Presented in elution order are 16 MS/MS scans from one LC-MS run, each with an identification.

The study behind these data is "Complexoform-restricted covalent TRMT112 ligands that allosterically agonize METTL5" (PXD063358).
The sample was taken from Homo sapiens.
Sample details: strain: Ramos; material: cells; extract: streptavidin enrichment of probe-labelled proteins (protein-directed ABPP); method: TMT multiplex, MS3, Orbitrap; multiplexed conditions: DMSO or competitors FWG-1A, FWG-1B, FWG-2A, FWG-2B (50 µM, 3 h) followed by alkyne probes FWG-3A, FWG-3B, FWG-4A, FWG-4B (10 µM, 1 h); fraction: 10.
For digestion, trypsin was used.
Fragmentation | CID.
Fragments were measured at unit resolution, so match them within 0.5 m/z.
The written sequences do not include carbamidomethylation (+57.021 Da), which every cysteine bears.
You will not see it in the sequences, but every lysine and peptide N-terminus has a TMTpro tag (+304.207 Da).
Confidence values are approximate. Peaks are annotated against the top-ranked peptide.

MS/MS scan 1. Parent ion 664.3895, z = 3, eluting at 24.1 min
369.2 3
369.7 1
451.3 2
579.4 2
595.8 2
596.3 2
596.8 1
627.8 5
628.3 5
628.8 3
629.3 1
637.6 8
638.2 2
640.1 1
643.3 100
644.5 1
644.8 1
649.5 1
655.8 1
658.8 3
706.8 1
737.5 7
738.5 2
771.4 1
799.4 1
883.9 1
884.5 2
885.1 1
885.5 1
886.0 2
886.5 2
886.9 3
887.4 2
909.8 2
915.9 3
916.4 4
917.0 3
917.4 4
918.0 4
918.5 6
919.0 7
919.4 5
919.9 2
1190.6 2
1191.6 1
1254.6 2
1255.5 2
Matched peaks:
451.3 → y1
627.8 → y8^2+
737.5 → b1
369.2 → b1^2+
738.5 → b1 isotope
Sequence: KPPM[+15.9949]NGYQK
Est. probability: 90%
Alternative assignments: none
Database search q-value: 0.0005

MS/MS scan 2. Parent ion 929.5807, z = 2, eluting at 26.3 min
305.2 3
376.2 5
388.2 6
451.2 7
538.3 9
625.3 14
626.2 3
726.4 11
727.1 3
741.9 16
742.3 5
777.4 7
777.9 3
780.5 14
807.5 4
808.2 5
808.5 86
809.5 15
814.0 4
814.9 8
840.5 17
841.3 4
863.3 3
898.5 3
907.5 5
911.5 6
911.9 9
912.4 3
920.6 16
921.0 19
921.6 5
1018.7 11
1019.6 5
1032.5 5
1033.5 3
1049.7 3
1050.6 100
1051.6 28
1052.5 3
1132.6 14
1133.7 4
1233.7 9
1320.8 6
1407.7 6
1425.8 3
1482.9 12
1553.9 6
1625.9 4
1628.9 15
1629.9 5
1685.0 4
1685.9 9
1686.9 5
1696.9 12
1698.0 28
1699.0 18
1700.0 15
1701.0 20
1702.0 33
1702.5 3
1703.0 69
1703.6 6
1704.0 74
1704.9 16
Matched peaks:
451.2 → y1
538.3 → y2
625.3 → y3
726.4 → y4
840.5 → y5
1050.6 → y7
1482.9 → y8
741.9 → y8^2+
376.2 → b1
808.5 → b2
1018.7 → b4
1132.6 → b5
1233.7 → b6
1320.8 → b7
1407.7 → b8
1032.5 → y7-H2O
780.5 → a2
920.6 → parent-H2O^2+
626.2 → y3 isotope
809.5 → b2 isotope
841.3 → y5 isotope
1019.6 → b4 isotope
1051.6 → y7 isotope
1133.7 → b5 isotope
Sequence: AKPLNTSSK
Est. probability: 99%
Alternative assignments: none
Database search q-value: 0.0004

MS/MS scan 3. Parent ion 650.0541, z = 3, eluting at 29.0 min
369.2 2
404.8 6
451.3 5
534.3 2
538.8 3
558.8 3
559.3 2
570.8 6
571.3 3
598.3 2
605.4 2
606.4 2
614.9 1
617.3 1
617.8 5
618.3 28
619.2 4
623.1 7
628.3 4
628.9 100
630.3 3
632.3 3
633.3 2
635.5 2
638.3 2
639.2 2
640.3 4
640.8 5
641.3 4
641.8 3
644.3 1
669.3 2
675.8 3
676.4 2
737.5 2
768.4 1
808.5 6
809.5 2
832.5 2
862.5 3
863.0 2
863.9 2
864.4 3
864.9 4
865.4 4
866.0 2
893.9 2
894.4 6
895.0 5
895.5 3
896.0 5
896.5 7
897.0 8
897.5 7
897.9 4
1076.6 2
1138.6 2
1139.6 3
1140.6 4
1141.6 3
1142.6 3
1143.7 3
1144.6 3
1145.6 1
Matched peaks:
451.3 → y1
598.3 → y2
832.5 → y4
1140.6 → y7
570.8 → y7^2+
737.5 → b1
808.5 → b2
558.8 → b5^2+
809.5 → b2 isotope
1141.6 → y7 isotope
Sequence: KAPPNYAM[+15.9949]K
Est. probability: 90%
Alternative assignments: none
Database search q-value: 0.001

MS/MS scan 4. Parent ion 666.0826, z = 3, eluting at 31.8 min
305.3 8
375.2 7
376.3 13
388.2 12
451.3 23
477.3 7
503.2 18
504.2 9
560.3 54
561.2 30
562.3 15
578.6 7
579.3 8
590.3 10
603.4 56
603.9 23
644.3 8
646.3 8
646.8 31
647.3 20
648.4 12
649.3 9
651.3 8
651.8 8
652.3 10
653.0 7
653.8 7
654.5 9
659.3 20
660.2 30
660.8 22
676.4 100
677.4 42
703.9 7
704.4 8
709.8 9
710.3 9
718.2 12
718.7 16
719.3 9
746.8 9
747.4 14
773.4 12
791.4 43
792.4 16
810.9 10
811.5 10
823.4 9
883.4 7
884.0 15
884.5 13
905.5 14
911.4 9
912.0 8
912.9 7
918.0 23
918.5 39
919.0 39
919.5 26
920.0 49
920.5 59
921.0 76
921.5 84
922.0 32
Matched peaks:
451.3 → y1
579.3 → y2
676.4 → y3
603.4 → y5^2+
703.9 → y7^2+
810.9 → y9^2+
376.3 → b1
477.3 → b2
590.3 → b3
791.4 → b5
709.8 → b8^2+
659.3 → b4-H2O or y3-NH3
660.8 → b7^2+ or y6^2+
773.4 → b9^2+ or b5-H2O
792.4 → b5 isotope
Sequence: ATLSNPKPQK
Est. probability: 99%
Alternative assignments: none
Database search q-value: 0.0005

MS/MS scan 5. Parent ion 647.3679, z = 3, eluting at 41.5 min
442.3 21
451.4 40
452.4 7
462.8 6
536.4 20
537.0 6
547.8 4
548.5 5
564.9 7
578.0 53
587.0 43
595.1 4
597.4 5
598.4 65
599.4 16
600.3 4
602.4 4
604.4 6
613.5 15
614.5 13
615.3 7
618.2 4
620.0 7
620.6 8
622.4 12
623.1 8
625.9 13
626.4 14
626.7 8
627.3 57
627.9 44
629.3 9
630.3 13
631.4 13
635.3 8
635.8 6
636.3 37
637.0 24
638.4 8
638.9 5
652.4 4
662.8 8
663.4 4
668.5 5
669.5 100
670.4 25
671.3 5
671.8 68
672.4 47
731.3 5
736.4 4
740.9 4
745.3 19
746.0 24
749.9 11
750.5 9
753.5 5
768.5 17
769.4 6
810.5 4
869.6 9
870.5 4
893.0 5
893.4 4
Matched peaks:
451.4 → y1
598.4 → y2
669.5 → y3
768.5 → y4
869.6 → y5
749.9 → y12^2+
442.3 → b1
753.5 → b4
810.5 → b5
462.8 → b7^2+
536.4 → b8^2+
587.0 → b9^2+
636.3 → b10^2+
671.8 → b11^2+
745.3 → b12^2+
578.0 → b9-H2O^2+
452.4 → y1 isotope
599.4 → y2 isotope
670.4 → y3 isotope
769.4 → y4 isotope
870.5 → y5 isotope
Sequence: HPLTGGGM[+15.9949]TVAFK
Est. probability: 99%
Alternative assignments: none
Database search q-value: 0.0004

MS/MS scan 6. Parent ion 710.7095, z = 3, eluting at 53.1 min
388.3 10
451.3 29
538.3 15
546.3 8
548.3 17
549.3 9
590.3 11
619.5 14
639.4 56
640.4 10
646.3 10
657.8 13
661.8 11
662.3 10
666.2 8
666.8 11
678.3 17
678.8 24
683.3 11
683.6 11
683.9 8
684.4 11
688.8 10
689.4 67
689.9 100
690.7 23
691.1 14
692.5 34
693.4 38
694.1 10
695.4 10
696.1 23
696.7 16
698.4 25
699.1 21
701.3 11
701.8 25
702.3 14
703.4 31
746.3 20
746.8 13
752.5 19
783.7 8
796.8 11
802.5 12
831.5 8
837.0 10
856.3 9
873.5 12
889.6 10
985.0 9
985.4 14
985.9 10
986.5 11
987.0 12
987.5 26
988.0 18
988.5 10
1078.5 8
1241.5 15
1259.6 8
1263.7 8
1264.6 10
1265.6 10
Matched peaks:
451.3 → y1
538.3 → y2
639.4 → y3
752.5 → y4
889.6 → y5
702.3 → b3
1078.5 → b6
1241.5 → b7
689.9 → b8^2+
746.3 → b9^2+
796.8 → b10^2+
640.4 → y3 isotope
Sequence: M[+15.9949]YSNVYYHITSK
Est. probability: 99%
Alternative assignments: none
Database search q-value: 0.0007

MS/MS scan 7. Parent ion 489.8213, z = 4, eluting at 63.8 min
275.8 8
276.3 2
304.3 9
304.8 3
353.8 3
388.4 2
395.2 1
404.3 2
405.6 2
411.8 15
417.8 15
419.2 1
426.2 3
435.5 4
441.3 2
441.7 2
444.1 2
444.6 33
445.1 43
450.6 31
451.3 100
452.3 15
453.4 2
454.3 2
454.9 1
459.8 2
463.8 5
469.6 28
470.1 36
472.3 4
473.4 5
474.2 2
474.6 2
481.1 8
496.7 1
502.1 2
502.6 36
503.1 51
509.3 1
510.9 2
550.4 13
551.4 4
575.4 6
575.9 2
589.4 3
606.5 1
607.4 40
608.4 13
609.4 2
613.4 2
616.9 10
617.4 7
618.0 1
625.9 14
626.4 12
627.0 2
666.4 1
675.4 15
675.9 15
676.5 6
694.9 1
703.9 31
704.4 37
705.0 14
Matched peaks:
451.3 → y1
550.4 → y2
607.4 → y3
304.3 → y3^2+
575.4 → b5^2+
625.9 → b6^2+
675.9 → b7^2+
704.4 → b8^2+
589.4 → y3-H2O
616.9 → b6-H2O^2+
452.3 → y1 isotope
551.4 → y2 isotope
608.4 → y3 isotope
Sequence: KIGLETVGVK
Est. probability: 99%
Alternative assignments: none
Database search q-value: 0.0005

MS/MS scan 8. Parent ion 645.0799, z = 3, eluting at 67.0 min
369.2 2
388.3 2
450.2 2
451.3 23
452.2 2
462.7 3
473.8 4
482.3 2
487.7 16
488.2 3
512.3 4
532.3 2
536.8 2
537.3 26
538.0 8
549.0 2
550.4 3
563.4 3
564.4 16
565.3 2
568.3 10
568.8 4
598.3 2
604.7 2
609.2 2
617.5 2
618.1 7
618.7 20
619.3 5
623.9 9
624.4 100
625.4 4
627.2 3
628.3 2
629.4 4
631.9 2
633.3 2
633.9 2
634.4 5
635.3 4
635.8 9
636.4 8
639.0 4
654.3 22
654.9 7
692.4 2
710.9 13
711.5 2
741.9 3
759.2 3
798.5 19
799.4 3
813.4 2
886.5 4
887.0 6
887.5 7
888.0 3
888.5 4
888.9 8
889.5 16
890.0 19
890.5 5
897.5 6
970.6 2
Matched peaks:
451.3 → y1
550.4 → y2
798.5 → y4
970.6 → y6
568.3 → b5^2+
618.7 → b6^2+
452.2 → y1 isotope
799.4 → y4 isotope
Sequence: KIIGDTFVK
Est. probability: 90%
Alternative assignments: none
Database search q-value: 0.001

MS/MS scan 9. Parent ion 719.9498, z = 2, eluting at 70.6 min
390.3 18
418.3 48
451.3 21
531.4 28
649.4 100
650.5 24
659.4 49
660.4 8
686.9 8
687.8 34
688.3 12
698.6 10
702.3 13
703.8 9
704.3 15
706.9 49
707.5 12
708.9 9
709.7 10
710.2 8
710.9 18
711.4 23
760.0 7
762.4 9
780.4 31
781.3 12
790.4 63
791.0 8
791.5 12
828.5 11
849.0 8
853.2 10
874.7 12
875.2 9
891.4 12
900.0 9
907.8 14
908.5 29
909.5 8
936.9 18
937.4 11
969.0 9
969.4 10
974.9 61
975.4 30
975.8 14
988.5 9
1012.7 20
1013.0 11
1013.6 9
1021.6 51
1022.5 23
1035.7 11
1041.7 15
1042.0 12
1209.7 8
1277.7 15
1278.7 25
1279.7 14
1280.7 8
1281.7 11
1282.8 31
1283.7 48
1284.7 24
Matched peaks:
451.3 → y1
649.4 → y3
780.4 → y4
908.5 → y5
1021.6 → y6
418.3 → b1
531.4 → b2
659.4 → b3
790.4 → b4
988.5 → b6
891.4 → y5-NH3
390.3 → a1
710.9 → parent-H2O^2+
650.5 → y3 isotope
660.4 → b3 isotope
781.3 → y4 isotope
909.5 → y5 isotope
1022.5 → y6 isotope
Sequence: IIQMPTK
Est. probability: 98%
Alternative assignments: none
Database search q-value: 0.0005

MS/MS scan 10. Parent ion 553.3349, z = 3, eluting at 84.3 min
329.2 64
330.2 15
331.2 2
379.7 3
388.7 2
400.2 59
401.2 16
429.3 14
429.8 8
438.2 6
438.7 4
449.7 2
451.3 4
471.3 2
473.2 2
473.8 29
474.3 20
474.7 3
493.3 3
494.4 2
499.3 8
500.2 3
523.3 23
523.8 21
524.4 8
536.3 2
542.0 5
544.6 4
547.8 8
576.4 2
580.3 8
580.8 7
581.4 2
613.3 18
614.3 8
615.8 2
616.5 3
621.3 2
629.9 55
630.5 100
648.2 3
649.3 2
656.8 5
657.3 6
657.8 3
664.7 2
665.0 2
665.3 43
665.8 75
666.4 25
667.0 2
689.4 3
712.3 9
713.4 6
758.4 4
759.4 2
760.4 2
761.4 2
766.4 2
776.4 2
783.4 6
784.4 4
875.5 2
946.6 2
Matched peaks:
329.2 → y3
400.2 → y4
499.3 → y5
613.3 → y6
712.3 → y7
783.4 → y8
542.0 → y11^2+
576.4 → b3
689.4 → b4
776.4 → b5
875.5 → b6
946.6 → b7
473.8 → b7^2+
523.3 → b8^2+
629.9 → b10^2+
665.8 → b11^2+
766.4 → y8-NH3
758.4 → b5-H2O
401.2 → y4 isotope
500.2 → y5 isotope
614.3 → y6 isotope
759.4 → b5-H2O isotope
784.4 → y8 isotope
Sequence: SLALSVAVNVAPGR
Est. probability: 99%
Alternative assignments: none
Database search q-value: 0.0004

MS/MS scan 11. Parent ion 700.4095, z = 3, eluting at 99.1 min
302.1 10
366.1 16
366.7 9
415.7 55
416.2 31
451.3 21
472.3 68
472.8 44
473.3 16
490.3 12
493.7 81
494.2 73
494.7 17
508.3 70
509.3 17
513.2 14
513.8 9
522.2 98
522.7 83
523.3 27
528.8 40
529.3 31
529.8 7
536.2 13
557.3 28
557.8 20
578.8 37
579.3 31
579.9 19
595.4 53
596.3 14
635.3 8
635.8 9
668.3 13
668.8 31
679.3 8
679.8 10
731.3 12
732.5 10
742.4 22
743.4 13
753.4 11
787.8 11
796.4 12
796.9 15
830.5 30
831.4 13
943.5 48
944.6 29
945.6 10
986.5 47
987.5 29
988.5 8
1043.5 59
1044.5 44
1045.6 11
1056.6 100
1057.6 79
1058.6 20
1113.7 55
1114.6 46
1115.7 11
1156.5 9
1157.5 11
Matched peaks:
451.3 → y1
508.3 → y2
595.4 → y3
742.4 → y4
986.5 → y6
493.7 → y6^2+
1043.5 → y7
522.2 → y7^2+
1156.5 → y8
578.8 → y8^2+
635.8 → y9^2+
490.3 → b2
731.3 → b4
830.5 → b5
943.5 → b6
1056.6 → b7
528.8 → b7^2+
1113.7 → b8
557.3 → b8^2+
679.3 → b10^2+
753.4 → b11^2+
513.2 → y7-H2O^2+
472.3 → b2-H2O or b6^2+
796.4 → b12^2+ or y12-H2O^2+
509.3 → y2 isotope
596.3 → y3 isotope
743.4 → y4 isotope
831.4 → b5 isotope
944.6 → b6 isotope
987.5 → y6 isotope
1044.5 → y7 isotope
1057.6 → b7 isotope
1114.6 → b8 isotope
Sequence: GQIQVILGPM[+15.9949]FSGK
Est. probability: 99%
Alternative assignments: none
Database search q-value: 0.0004

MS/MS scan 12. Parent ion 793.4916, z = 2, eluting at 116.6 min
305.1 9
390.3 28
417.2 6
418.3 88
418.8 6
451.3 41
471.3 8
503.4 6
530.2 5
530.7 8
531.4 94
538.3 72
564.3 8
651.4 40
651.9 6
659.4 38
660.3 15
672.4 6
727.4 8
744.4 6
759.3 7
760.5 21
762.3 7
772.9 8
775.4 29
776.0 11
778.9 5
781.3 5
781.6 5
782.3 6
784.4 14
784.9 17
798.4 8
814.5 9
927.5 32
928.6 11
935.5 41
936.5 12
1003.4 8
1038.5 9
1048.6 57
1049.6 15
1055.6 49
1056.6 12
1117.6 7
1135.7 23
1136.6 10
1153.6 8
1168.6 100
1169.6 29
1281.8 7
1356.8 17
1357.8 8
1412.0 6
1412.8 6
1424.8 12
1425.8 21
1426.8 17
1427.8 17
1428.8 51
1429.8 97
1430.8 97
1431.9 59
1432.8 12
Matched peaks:
451.3 → y1
538.3 → y2
651.4 → y3
798.4 → y4
927.5 → y5
1055.6 → y6
1168.6 → y7
418.3 → b1
531.4 → b2
659.4 → b3
935.5 → b5
1048.6 → b6
1135.7 → b7
1038.5 → y6-NH3
1117.6 → b7-H2O
390.3 → a1
503.4 → a2
784.4 → parent-H2O^2+
660.3 → b3 isotope
928.6 → y5 isotope
936.5 → b5 isotope
1049.6 → b6 isotope
1056.6 → y6 isotope
1136.6 → b7 isotope
1169.6 → y7 isotope
Sequence: IIQEFLSK
Est. probability: 99%
Alternative assignments: none
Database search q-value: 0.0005

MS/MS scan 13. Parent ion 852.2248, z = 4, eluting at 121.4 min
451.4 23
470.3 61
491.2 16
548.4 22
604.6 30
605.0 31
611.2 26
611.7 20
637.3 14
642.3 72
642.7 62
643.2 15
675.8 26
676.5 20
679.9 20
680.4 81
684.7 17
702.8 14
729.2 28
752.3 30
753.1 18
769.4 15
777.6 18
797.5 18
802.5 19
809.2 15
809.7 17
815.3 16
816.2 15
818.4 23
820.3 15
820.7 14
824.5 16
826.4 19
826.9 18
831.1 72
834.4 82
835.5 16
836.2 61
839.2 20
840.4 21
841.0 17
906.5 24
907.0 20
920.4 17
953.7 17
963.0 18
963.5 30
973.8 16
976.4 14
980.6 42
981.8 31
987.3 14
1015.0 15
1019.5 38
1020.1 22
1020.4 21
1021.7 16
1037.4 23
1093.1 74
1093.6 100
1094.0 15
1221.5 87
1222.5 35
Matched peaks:
470.3 → y4
769.4 → y7
826.4 → y8
980.6 → y10
1037.4 → y11
1221.5 → y13
906.5 → b15^2+
963.0 → b16^2+
1019.5 → b17^2+
1093.6 → b18^2+
752.3 → y7-NH3
753.1 → y7-NH3 isotope
1222.5 → y13 isotope
Sequence: VRPVLPGEPTPPPGLLLFPSGPGGPSDPPTR
Est. probability: 90%
Alternative assignments: none
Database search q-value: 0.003

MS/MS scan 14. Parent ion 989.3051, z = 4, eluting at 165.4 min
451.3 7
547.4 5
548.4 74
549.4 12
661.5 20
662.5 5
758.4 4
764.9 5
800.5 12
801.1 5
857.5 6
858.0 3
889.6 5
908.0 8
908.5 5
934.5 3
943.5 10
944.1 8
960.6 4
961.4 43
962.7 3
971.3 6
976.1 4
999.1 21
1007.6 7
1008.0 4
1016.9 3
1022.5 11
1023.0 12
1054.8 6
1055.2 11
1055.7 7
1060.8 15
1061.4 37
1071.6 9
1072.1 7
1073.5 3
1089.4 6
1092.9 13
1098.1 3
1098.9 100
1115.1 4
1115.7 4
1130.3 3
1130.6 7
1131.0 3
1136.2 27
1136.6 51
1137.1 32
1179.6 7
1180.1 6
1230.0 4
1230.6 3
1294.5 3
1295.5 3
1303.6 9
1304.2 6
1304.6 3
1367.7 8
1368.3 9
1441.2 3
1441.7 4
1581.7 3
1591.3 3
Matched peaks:
451.3 → y1
548.4 → y2
661.5 → y3
889.6 → y5
960.6 → y6
971.3 → y14^2+
800.5 → b9^2+
857.5 → b10^2+
908.0 → b11^2+
1007.6 → b13^2+
1071.6 → b14^2+
1115.1 → b15^2+
1179.6 → b16^2+
1303.6 → b18^2+
1367.7 → b19^2+
1441.2 → b20^2+
1055.7 → y7-H2O
943.5 → b12^2+ or y6-NH3
549.4 → y2 isotope
662.5 → y3 isotope
Sequence: KVLTYSDLANTAQQSETFQFLADILPK
Est. probability: 99%
Alternative assignments: none
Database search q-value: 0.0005

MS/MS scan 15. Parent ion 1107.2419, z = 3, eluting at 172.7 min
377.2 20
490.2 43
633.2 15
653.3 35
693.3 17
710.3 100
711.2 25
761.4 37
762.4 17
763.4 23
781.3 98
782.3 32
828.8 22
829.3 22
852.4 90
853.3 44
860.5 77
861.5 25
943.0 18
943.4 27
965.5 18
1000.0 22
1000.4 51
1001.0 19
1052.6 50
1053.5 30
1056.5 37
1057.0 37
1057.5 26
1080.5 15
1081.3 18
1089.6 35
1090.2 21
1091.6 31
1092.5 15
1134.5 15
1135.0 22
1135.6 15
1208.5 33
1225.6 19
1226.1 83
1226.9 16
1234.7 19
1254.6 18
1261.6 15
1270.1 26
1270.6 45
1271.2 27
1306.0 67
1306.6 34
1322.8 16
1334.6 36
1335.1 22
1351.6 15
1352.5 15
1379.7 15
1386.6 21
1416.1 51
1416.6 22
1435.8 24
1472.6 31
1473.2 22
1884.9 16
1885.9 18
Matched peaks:
377.2 → y3
653.3 → y5
710.3 → y6
781.3 → y7
852.4 → y8
965.5 → y9
1052.6 → y10
1208.5 → y12
1435.8 → y15
761.4 → b5
860.5 → b6
1091.6 → b9
1254.6 → b10
1884.9 → b16
943.4 → b16^2+
1000.4 → b18^2+
1056.5 → b19^2+
1135.0 → b21^2+
1234.7 → b23^2+
1270.6 → b24^2+
1306.0 → b25^2+
1334.6 → b26^2+
1271.2 → y26-H2O^2+
1225.6 → b23-H2O^2+
490.2 → y4 or b2
693.3 → y6-NH3 or b11^2+
763.4 → y7-H2O or b13-H2O^2+
1416.1 → y29^2+ or b27^2+
1472.6 → b12 or b28^2+
711.2 → y6 isotope
762.4 → b5 isotope
782.3 → y7 isotope
853.3 → y8 isotope
861.5 → b6 isotope
1053.5 → y10 isotope
1885.9 → b16 isotope
Sequence: GQSALVGSSYMSALEVGGLVGSIAAGYLSDR
Est. probability: 99%
Alternative assignments: none
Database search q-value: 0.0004

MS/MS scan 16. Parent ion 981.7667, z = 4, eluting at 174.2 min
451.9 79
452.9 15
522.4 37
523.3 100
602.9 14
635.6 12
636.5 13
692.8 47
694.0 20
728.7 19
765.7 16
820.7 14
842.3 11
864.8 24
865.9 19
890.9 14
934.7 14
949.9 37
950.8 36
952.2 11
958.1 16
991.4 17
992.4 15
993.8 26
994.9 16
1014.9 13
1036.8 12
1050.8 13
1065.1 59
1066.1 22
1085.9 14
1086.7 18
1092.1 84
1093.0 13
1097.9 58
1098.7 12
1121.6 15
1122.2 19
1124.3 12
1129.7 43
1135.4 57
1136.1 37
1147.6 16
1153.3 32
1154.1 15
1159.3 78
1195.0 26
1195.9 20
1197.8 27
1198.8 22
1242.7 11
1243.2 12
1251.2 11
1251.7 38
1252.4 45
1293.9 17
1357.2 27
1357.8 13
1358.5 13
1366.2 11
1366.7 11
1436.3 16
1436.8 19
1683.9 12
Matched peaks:
522.4 → y2
635.6 → y3
692.8 → y4
820.7 → y5
949.9 → y6
1036.8 → y7
765.7 → b4
864.8 → b5
993.8 → b6
1050.8 → b7
1197.8 → b8
991.4 → b15-H2O^2+
1357.2 → b21-H2O^2+
1195.0 → b18^2+ or y9
694.0 → y4 isotope
994.9 → b6 isotope
1198.8 → b8 isotope
Sequence: LLAYVEGFQEDLNTTFNQLTQSASEQGLAK
Est. probability: 90%
Alternative assignments: none
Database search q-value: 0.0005